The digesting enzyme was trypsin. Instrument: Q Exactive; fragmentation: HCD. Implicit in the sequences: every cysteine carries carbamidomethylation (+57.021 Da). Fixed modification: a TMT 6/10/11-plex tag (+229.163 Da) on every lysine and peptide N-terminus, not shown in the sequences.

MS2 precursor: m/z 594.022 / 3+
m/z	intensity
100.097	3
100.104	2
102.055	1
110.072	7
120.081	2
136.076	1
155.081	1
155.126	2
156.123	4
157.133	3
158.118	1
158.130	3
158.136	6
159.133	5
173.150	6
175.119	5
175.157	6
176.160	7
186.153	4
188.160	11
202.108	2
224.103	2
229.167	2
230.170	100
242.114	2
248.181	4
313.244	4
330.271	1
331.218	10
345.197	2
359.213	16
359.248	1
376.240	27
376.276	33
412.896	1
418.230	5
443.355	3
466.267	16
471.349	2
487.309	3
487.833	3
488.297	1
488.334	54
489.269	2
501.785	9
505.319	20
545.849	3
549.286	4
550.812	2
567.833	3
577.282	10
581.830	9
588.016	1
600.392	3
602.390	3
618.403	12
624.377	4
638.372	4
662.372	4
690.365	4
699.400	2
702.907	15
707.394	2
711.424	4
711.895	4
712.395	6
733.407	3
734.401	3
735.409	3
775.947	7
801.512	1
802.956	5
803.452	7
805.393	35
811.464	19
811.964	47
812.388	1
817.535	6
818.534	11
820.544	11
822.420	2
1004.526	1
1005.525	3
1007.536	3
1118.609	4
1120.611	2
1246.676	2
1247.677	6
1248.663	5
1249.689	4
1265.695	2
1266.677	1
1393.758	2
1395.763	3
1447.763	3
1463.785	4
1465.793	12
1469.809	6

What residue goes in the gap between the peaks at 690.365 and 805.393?
The interval measures 115.028 and matches aspartate (D), residue mass 115.027.

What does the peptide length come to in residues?
Peptide length = 8 residues.

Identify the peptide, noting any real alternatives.
EW[+31.9898]LDKIEK
Conf.: 90%

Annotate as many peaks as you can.
ion	m/z
whole tag	230.170
y4++	488.334
b4	805.393
y1	376.276
y2	505.319
b1	359.213
y7-NH3++	702.907
y3	618.403
b2	577.282
a1	331.218
b5++	581.830
y7++	711.424
a2	549.286
b3	690.365
b6++	638.372
a3	662.372
y5++	545.849
y3-H2O	600.392
y6++	602.390
y2-H2O	487.309
y1-NH3	359.248
parent-H2O+++	588.016
imm. E	102.055
y2-NH3	488.297

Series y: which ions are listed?
y1, y2, y3, y4, y5, y6 and y7.

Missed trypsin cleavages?
1 skipped, after K5.

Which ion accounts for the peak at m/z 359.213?
m/z 359.213 is labelled b1, which refers to the first residue (E), charge 1+.